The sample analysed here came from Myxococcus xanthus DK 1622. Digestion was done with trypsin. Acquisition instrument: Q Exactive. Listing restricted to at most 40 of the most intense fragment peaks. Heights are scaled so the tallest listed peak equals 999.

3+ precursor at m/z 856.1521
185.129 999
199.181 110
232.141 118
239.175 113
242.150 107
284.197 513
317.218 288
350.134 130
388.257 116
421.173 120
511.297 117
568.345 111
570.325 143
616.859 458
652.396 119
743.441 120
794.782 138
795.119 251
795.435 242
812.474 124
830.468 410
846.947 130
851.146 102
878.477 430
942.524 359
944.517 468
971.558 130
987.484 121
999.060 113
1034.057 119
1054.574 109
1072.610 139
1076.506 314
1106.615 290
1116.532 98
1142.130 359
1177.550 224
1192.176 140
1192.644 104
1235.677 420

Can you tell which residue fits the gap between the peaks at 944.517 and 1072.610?
Peak-to-peak difference 128.093; matches lysine (K), residue mass 128.095.

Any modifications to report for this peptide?
No, nothing to report.

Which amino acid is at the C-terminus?
Lysine, written K.

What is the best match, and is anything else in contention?
IAVASQLKGLHNVYKNSGGQLAGLK - 99%

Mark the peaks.
- b2, 185.129
- int. QL, 242.150
- b3, 284.197
- y3, 317.218
- y4, 388.257
- b6, 570.325
- b12^2, 616.859
- y8, 743.441
- y23^3, 794.782
- y23^3 13C, 795.119
- y9, 830.468
- y17^2, 878.477
- y18^2, 942.524
- y10, 944.517
- y19^2, 999.060
- y20-NH3^2, 1054.574
- y11, 1072.610
- y21^2, 1106.615
- y22^2, 1142.130
- y12, 1235.677